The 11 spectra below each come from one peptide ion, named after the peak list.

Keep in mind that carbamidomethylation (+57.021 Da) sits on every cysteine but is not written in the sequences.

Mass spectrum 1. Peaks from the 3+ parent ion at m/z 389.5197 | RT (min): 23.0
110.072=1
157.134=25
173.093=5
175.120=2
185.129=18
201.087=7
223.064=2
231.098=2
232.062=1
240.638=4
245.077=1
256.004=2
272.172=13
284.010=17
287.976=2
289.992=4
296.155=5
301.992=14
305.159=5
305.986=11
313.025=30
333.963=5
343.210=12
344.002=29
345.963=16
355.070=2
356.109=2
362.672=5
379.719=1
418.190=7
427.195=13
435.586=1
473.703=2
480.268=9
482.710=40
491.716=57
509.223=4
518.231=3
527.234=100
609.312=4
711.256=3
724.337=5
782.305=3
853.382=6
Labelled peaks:
y1 +R	175.120
y2 +P	272.172
y3 +A	343.210
y4 +H	480.268
y4++	240.638
y5 +E	609.312
y5++	305.159
y6 +D	724.337
y6++	362.672
y7 +E	853.382
y7++	427.195
y8++ +E	491.716
y9++ +A	527.234
b2 +LA	185.129
y7-H2O++	418.190
y8-H2O++	482.710
y9-H2O++	518.231
a2	157.134
int. AE-CO	173.093
int. AE	201.087
int. ED	245.077
immonium H	110.072
Best match: LAEEDEHAPR - near certain, 99%
Intensity explained: 69% | Taxon: Homo sapiens

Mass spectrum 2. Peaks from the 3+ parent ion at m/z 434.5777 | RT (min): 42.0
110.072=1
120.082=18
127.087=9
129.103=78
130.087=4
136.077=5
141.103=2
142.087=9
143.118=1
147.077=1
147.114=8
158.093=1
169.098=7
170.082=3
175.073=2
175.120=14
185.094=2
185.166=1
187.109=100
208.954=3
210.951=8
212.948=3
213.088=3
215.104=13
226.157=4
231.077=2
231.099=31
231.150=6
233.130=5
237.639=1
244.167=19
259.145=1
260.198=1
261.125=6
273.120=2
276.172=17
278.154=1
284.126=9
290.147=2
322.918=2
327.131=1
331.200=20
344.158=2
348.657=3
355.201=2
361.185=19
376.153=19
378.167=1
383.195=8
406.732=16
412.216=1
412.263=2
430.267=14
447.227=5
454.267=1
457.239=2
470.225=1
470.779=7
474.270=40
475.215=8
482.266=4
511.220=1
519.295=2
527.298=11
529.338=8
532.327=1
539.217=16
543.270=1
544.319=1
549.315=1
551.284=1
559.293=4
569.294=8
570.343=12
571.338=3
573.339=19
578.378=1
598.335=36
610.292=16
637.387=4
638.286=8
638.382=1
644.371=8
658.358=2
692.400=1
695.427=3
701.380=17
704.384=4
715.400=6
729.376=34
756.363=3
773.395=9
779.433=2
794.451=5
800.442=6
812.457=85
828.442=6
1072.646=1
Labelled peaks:
y1 +K	147.114
y2 +P	244.167
y3 +S	331.200
y4 +V	430.267
y5 +V	529.338
y6 +D	644.371
y7 +A	715.400
y8 +P	812.457
y8++	406.732
y9++ +K	470.779
y10++ +F	544.319
b2 +N(+0.98)V	215.104
b6	658.358
b7 +D	773.395
y1-H2O	129.103
y1-NH3	130.087
y2-H2O	226.157
y8-H2O	794.451
b7-NH3	756.363
a2	187.109
int. PAD	284.126
int. PADV	383.195
int. PADVV	482.266
int. PADVVS	569.294
immonium F	120.082
Best match: N(+0.98)VFKPADVVSPK - near certain, 99%
Intensity explained: 49% | Taxon: Homo sapiens

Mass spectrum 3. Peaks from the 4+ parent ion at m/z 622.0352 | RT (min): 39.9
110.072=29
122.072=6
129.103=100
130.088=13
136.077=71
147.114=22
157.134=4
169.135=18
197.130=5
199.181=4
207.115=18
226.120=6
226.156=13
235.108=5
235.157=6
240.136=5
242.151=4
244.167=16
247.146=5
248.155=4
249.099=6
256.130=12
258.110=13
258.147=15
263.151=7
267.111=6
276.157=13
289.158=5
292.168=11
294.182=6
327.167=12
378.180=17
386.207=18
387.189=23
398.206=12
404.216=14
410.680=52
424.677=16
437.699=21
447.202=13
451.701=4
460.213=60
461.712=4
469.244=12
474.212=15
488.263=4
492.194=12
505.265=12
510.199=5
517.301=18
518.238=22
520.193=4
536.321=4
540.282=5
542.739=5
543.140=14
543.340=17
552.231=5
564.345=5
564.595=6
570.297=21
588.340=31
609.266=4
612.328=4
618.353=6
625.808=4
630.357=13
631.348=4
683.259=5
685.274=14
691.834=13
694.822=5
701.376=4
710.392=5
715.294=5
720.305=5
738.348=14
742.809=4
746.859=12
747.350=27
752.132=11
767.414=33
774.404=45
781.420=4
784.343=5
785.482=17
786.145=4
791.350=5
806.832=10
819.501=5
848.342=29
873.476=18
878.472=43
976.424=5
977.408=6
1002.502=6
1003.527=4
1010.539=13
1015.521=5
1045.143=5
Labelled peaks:
y1 +K	147.114
y2 +E	276.157
y3 +Q	404.216
y4 +I	517.301
y5 +A	588.340
y7 +GE	774.404
y8 +V	873.476
y10++ +HE	570.297
b12++	806.832
y1-H2O	129.103
y1-NH3	130.088
y2-H2O	258.147
y3-H2O	386.207
y3-NH3	387.189
y11-NH3++	625.808
y13-H2O++	746.859
y13-NH3++	747.350
int. GEA	258.110
immonium H	110.072
immonium Y	136.077
Best match: (+42.01)-IDCAYFYENQHEVGEAIQEK - very likely, 90%
Intensity explained: 38% | Taxon: Homo sapiens

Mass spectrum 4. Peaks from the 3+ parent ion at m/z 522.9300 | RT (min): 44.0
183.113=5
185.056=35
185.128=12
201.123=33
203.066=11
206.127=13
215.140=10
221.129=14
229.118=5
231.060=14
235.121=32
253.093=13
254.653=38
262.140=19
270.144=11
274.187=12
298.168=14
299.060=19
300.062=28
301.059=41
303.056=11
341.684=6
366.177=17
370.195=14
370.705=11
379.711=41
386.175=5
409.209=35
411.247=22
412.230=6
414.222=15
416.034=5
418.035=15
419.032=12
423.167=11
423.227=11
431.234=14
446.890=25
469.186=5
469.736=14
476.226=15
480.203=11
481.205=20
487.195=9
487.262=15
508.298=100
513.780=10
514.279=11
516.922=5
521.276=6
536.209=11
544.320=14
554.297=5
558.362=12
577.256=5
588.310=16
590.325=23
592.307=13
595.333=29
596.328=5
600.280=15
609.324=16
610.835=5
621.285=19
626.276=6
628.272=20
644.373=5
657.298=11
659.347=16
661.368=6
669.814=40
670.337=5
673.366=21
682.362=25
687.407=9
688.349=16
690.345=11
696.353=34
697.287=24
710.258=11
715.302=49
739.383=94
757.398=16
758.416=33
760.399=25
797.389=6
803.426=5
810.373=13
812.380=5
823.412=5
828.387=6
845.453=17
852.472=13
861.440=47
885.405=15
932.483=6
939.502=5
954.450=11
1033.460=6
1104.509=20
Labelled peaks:
y2 +VR	274.187
y3 +H	411.247
y3++	206.127
y4 +P	508.298
y4++	254.653
y5 +S	595.333
y5++	298.168
y6 +S	682.362
y6++	341.684
y7 +G	739.383
y7++	370.195
y8 +L	852.472
y9 +S	939.502
y12+++ +HDF	446.890
b2 +DI	229.118
b3 +H	366.177
b4 +D	481.205
b5 +F	628.272
b6 +S	715.302
b7 +L	828.387
b8 +G	885.405
b6-H2O	697.287
b7-H2O	810.373
a2	201.123
a5	600.280
parent-H2O+++	516.922
int. HDFS	487.195
Best match: DIHDFSLGSSPHVR - near certain, 99%
Intensity explained: 37% | Taxon: Homo sapiens

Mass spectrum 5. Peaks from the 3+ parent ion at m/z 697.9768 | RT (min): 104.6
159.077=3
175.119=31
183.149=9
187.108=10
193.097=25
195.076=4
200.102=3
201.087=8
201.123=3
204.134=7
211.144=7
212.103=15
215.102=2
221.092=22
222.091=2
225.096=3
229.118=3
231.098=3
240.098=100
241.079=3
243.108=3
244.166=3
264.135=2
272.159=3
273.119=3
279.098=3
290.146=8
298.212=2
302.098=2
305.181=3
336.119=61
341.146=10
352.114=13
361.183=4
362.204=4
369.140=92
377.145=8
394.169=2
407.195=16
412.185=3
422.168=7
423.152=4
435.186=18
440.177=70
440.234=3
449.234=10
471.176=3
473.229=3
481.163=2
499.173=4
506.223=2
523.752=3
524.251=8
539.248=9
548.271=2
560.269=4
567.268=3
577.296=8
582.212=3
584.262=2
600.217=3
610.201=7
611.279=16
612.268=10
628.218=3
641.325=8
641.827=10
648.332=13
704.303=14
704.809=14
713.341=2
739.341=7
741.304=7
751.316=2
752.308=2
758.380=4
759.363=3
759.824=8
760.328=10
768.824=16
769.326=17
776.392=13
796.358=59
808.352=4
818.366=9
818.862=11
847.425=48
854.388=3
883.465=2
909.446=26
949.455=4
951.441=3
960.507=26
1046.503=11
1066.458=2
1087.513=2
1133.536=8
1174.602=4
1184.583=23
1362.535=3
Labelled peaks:
y1 +R	175.119
y2 +D	290.146
y3 +A	361.183
y4 +Y	524.251
y5 +S	611.279
y6 +Q	739.341
y7 +G	796.358
y8 +L	909.446
y9 +H	1046.503
y9++	523.752
y10 +S	1133.536
y10++	567.268
y13++ +GGC	704.303
y14++ +E	768.824
y15++ +V	818.366
y2-NH3	273.119
y14-H2O++	759.824
y14-NH3++	760.328
b2-NH3	240.098
b3-NH3	369.140
b4-NH3	440.177
b5-NH3	539.248
int. EA	201.087
int. VE-CO	201.123
int. SH	225.096
int. VE	229.118
y13++ 13C	704.809
y14++ 13C	769.326
y15++ 13C	818.862
Best match: QQEAVEGGCSHLGQSYADR - near certain, 99%
Intensity explained: 51% | Taxon: Homo sapiens

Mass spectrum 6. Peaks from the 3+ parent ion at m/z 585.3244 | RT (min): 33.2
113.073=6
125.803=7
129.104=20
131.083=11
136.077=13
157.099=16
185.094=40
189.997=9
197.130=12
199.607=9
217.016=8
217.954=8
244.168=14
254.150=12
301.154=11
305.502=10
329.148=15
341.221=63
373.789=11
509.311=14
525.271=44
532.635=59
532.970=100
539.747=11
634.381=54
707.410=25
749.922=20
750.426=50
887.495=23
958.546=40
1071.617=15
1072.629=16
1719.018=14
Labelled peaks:
y2 +PK	244.168
y3 +P	341.221
y5 +PA	509.311
y8 +SYK	887.495
y9 +A	958.546
y10 +L	1071.617
y12++ +PV	634.381
y15++ +SGS	749.922
y16+++ +P	532.635
y1-H2O	129.104
a2	131.083
int. SPSG	329.148
int. PSGSPV	525.271
immonium Y	136.077
y16+++ 13C	532.970
y10 13C	1072.629
Best match: ASPSGSPVLASYKPAPPK - very likely, 90%
Intensity explained: 67% | Taxon: Homo sapiens

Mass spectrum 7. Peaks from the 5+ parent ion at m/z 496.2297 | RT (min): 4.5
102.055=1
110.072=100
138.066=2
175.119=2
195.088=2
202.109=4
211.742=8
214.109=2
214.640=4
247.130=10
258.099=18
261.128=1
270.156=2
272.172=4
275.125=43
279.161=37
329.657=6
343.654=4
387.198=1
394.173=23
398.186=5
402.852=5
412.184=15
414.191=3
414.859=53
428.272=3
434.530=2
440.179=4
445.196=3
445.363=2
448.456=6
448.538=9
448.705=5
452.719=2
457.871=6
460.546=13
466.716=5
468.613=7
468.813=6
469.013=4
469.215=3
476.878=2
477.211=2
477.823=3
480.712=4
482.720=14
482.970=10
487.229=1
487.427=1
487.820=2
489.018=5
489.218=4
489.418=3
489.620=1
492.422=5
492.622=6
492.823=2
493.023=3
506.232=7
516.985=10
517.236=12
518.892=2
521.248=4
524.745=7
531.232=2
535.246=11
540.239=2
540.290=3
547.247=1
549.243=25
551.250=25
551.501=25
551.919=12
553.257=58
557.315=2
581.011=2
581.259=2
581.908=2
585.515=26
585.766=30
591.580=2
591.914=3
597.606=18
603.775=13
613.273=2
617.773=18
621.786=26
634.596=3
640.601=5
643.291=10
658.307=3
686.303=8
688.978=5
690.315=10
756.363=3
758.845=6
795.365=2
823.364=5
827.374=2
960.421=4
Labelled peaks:
y1 +R	175.119
y3 +PR	428.272
y3++	214.640
b2 +HH	275.125
b2++	138.066
b3 +H	412.184
b4 +H	549.243
b5 +H	686.303
b5++	343.654
b6 +H	823.364
b7 +H	960.421
b7++	480.712
b9++ +HH	617.773
b3-H2O	394.173
b4-H2O	531.232
b8-H2O++	540.239
a2	247.130
a4	521.248
a5	658.307
a6	795.365
parent-NH3^5	492.823
immonium H	110.072
parent-NH3^5 13C	493.023
Best match: HHHHHHHHHYHFSHGSPRR - very likely, 90%
Intensity explained: 31% | Taxon: Homo sapiens

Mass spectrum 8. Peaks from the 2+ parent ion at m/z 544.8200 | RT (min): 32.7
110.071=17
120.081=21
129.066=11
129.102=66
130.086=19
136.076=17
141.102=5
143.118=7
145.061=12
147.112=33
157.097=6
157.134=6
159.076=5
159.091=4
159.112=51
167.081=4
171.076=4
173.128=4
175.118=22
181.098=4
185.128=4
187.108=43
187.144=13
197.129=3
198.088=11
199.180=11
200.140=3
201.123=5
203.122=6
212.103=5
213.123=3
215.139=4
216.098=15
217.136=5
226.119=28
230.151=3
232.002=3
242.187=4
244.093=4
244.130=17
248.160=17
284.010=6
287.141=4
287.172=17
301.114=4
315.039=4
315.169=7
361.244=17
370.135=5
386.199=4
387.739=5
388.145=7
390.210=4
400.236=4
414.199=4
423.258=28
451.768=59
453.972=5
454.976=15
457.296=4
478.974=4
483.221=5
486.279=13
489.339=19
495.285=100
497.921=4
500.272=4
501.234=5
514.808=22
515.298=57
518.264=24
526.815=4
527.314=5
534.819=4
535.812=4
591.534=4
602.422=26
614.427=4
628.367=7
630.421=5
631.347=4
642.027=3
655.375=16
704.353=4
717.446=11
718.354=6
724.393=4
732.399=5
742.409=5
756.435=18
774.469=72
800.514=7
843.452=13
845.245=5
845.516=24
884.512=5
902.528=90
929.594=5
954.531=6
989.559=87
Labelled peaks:
y1 +K	147.112
y2 +T	248.160
y3 +L	361.244
y4 +K	489.339
y5 +I	602.422
y6 +D	717.446
y7 +G	774.469
y7++	387.739
y8 +A	845.516
y8++	423.258
y9 +G	902.528
y9++	451.768
y10 +S	989.559
y10++	495.285
b2 +VS	187.108
b3 +G	244.130
b4 +A	315.169
y1-H2O	129.102
y1-NH3	130.086
y2-H2O	230.151
y9-H2O	884.512
y10-H2O++	486.279
b3-H2O	226.119
a2	159.112
a4	287.172
parent-H2O++	535.812
int. GA	129.066
int. SG	145.061
int. LT-CO	187.144
int. LT-H2O	197.129
int. SGA-H2O	198.088
int. LT	215.139
int. SGA	216.098
int. IK	242.187
int. AGD	244.093
int. GAGD	301.114
Best match: VSGAGDIKLTK - near certain, 99%
Intensity explained: 66%

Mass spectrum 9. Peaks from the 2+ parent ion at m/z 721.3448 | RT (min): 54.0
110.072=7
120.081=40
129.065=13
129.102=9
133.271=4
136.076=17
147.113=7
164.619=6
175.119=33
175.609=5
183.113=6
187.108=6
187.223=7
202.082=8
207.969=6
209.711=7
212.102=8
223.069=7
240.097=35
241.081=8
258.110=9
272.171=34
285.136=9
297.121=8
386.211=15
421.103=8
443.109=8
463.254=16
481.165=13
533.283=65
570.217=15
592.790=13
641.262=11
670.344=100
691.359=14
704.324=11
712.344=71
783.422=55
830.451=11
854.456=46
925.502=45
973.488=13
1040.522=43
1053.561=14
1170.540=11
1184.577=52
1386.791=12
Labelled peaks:
y1 +R	175.119
y2 +P	272.171
y3 +N	386.211
y4 +F	533.283
y5 +H	670.344
y6 +L	783.422
y7 +A	854.456
y8 +A	925.502
y8++	463.254
y9 +D	1040.522
y11 +GS	1184.577
y11++	592.790
b2 +EQ	258.110
b2-H2O	240.097
b2-NH3	241.081
b3-H2O	297.121
b6-H2O	570.217
b7-H2O	641.262
parent-H2O++	712.344
int. NP	212.102
int. HF	285.136
immonium H	110.072
immonium F	120.081
Best match: EQGSDAALHFNPR - near certain, 99%
Intensity explained: 77% | Taxon: Homo sapiens

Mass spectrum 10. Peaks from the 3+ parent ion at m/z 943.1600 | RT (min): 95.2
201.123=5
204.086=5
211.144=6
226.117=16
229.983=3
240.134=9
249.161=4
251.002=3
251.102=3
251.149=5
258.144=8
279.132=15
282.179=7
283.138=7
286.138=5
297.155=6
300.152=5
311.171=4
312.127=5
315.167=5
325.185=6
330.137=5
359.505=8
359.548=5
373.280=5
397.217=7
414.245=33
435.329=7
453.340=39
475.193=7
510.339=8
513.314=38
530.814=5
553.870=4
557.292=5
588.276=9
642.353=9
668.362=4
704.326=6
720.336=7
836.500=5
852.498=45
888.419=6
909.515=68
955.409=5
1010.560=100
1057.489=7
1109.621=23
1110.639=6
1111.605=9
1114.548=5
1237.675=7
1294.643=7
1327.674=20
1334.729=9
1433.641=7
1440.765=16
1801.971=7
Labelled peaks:
y4	414.245
y5 +V	513.314
y6 +E	642.353
y8 +PI	852.498
y9 +G	909.515
y10 +T	1010.560
y11 +V	1109.621
y12 +Q	1237.675
y13 +P	1334.729
y18	1801.971
y21++ +YEK	1111.605
b5	330.137
y4-NH3	397.217
b5-H2O	312.127
b6-H2O	475.193
b7-H2O	588.276
int. VT	201.123
int. PL	211.144
int. PQ	226.117
int. PAA	240.134
int. SY	251.102
int. EK	258.144
int. PLA	282.179
int. GPQ	283.138
int. PQV	325.185
Best match: GGAGSYIYEKPLAEGPQVTGPIEVPAAR - very likely, 90%
Intensity explained: 65% | Taxon: Homo sapiens

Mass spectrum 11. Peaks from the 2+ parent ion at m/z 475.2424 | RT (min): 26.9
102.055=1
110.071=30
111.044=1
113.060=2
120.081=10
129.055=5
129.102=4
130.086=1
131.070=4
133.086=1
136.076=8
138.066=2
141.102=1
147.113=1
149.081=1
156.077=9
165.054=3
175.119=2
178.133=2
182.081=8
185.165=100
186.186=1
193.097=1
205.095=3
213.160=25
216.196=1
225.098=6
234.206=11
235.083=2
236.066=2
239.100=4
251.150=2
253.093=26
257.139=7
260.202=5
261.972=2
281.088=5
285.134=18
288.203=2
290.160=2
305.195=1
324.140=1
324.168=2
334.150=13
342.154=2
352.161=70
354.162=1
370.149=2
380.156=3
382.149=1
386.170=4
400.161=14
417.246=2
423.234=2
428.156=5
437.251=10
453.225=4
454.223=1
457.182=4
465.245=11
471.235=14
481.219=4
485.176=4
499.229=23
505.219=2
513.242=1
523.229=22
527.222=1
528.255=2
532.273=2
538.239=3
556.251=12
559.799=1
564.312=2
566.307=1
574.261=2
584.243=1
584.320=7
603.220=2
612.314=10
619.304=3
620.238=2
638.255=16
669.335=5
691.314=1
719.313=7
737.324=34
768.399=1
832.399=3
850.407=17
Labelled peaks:
y1 +Y	182.081
y2 +G	239.100
y3 +F	386.170
y4 +H	523.229
y5 +D	638.255
y6 +V	737.324
y7 +L	850.407
b2 +VL	213.160
b5 +VDH	564.312
b7 +FG	768.399
y4-H2O	505.219
y6-H2O	719.313
y7-H2O	832.399
a2	185.165
int. FG	205.095
int. DH-CO	225.098
int. DH	253.093
int. HF-CO	257.139
int. HF	285.134
int. HFG	342.154
int. VDH	352.161
int. DHF	400.161
int. DHFG	457.182
int. LVDH	465.245
int. VDHF	499.229
immonium H	110.071
immonium F	120.081
immonium Y	136.076
Best match: VLVDHFGY - near certain, 99%
Intensity explained: 70% | Taxon: Homo sapiens

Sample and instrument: Organism of origin: Homo sapiens. Peptides were fragmented with HCD.